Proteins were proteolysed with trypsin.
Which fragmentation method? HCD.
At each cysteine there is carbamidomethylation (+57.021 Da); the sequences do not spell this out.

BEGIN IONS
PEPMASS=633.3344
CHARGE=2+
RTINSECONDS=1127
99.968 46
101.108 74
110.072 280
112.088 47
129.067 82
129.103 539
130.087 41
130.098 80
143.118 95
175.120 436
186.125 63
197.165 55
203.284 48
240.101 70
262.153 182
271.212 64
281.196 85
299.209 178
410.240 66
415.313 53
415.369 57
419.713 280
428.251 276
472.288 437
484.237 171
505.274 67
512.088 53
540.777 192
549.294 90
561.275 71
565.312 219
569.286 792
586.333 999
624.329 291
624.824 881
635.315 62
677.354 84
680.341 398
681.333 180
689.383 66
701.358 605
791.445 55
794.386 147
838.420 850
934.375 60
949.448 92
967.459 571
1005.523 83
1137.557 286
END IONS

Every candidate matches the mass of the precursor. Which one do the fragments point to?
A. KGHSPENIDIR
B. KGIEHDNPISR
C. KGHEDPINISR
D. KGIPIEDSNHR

Which one? B, KGIEHDNPISR.

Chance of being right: 0.99
Assignments: {"y1 +R": 175.120, "y2 +S": 262.153, "y4 +PI": 472.288, "y5 +N": 586.333, "y6 +D": 701.358, "y7 +H": 838.420, "y7 2+": 419.713, "y8 +E": 967.459, "y8 2+": 484.237, "y9 2+ +I": 540.777, "y10 +G": 1137.557, "y10 2+": 569.286, "b2 +KG": 186.125, "b3 +I": 299.209, "b4 +E": 428.251, "b5 +H": 565.312, "b6 +D": 680.341, "b7 +N": 794.386, "y8-H2O": 949.448, "b3-H2O": 281.196, "b4-H2O": 410.240, "a1": 101.108, "a3": 271.212, "precursor-H2O 2+": 624.329, "precursor-NH3 2+": 624.824, "imm. H": 110.072, "imm. R-NH3": 112.088}